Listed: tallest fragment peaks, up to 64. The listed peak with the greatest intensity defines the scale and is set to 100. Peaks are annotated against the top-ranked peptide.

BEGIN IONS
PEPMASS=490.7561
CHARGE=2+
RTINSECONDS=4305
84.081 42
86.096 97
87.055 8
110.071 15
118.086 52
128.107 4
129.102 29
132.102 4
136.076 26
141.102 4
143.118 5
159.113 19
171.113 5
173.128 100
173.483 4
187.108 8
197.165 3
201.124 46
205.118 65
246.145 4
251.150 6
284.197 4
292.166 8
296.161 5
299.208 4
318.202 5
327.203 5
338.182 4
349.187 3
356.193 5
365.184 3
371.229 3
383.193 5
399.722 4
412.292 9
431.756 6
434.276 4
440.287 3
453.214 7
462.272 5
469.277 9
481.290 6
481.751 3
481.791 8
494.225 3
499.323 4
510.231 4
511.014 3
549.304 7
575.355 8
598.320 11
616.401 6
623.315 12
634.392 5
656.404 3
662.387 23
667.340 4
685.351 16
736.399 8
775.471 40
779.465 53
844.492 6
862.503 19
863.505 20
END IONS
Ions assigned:
m/z 118.086: y1 +V
m/z 356.193: y3 +HT
m/z 469.277: y4 +L
m/z 598.320: y5 +E
m/z 685.351: y6 +S
m/z 399.722: y7²⁺ +L
m/z 296.161: b3 +(pyro)-QAL
m/z 383.193: b4 +S
m/z 201.124: y2-H2O
m/z 338.182: y3-H2O
m/z 667.340: y6-H2O
m/z 365.184: b4-H2O
m/z 494.225: b5-H2O
m/z 481.751: precursor-H2O²⁺
m/z 86.096: L/I immonium
m/z 110.071: H immonium
Peptide call: (pyro)-QALSELHTV (prob. 99%)
Modifications: cyclisation to pyroglutamate on the N-terminus
Elemental formula: C43H69N11O15
Error: +0.2 ppm
Matched intensity: 31%
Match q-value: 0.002
Species: Homo sapiens
Observed mass: 979.498 Da
Probable second peptide in the scan: SLYKGLLSV (2+, m/z 490.29): y2 205.118, y3 318.202, b5 549.304, y6 616.401, b6 662.387, b7 775.471, y7 779.465, b8 862.503

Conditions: Sample origin: Homo sapiens. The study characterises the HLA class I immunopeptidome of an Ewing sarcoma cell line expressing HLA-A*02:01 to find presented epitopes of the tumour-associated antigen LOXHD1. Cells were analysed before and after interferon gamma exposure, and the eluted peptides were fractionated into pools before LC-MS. Experimental condition: run type: fraction series; strain: SK-N-MC expressing HLA-A*02:01; material: cells; health: Ewing sarcoma; treatment: interferon gamma; dose: 100 IU/mL; time: 24 h; extract: HLA class I peptides (bb7.2 immunoprecipitation); fraction: 6. Measurement was carried out with no protease digestion. How were the spectra acquired? On Orbitrap Fusion, using HCD.